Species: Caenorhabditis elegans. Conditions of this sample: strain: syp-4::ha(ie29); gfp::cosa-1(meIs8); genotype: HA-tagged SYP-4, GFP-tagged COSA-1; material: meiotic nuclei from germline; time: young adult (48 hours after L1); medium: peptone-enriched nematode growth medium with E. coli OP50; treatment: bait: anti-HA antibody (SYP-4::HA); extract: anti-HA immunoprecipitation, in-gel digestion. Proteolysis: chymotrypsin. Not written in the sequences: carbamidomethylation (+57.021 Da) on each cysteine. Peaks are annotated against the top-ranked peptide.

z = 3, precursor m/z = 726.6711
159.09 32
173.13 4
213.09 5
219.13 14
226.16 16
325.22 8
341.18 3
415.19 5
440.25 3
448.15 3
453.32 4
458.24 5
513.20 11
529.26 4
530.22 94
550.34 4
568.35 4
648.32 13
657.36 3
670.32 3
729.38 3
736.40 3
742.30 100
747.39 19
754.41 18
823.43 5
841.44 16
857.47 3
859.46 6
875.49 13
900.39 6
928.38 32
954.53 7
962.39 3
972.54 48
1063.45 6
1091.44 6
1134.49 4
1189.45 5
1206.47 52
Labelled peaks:
219.13  y2+
648.32  y6+
747.39  y7+
875.49  y8+
972.54  y9+
415.19  b3+
530.22  b4+
742.30  b6+
928.38  b7+
1091.44  b8+
1206.47  b9+
729.38  y7-H2O+
857.47  y8-H2O+
954.53  y9-H2O+
513.20  b4-NH3+
1189.45  b9-NH3+
900.39  a7+
1063.45  a8+
213.09  internal DP
226.16  internal PK
325.22  internal PKV
341.18  internal DPK
440.25  internal DPKV
453.32  internal PKVK
568.35  internal PKVKD
159.09  immonium W
Suggested sequence: REEDPDWYDPKVKDGESL
Probability: 0.99
PTMs: none | Precursor error: +0.1 ppm | Backbone bonds with an ion: 10 of 17 | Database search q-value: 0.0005 | Taxon: Caenorhabditis elegans | Neutral mass: 2176.991 Da | Stretches of unproven order: R1-E3, P5-D6, K13-E16, S17-L18